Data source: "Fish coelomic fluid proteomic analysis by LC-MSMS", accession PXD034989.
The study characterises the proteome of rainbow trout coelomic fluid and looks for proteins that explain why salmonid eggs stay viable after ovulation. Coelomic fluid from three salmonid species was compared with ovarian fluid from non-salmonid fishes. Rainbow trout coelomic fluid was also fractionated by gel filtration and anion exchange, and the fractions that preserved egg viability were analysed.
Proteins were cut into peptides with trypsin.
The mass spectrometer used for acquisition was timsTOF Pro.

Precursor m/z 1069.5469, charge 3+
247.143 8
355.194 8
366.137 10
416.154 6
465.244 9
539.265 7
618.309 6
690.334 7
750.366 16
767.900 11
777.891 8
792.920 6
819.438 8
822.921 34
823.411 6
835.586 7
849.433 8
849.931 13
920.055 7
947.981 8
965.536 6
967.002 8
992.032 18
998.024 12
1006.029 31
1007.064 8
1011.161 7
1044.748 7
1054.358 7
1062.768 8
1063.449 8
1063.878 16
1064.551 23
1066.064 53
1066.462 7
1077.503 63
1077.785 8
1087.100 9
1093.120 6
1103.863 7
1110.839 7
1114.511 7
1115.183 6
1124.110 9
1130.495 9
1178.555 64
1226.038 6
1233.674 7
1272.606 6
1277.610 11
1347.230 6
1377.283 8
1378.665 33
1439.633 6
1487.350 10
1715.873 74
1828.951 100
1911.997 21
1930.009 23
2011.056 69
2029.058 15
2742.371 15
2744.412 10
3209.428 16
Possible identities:
1. VFFAPEKPTITGNNQAITVTPETGSSSEVGK (90%)
Modified residues: none; Chemical formula: C141H224N36O49; Matched intensity: 61%; Cleavages seen: 10 of 30; Observed mass: 3205.619 Da
Marked peaks: 247.143: b2, 355.194: internal PEK, 465.244: b4, 750.366: y8, 819.438: b7, 822.921: b15++, 849.433: b16-H2O++, 849.931: b16-NH3++, 1006.029: b19-H2O++, 1063.878: precursor-NH3+++, 1077.503: y11, 1178.555: y12, 1277.610: y13, 1378.665: y14, 1715.873: b16, 1828.951: b17, 1911.997: b18-H2O, 1930.009: b18, 2011.056: b19-H2O, 2029.058: b19, 2742.371: y27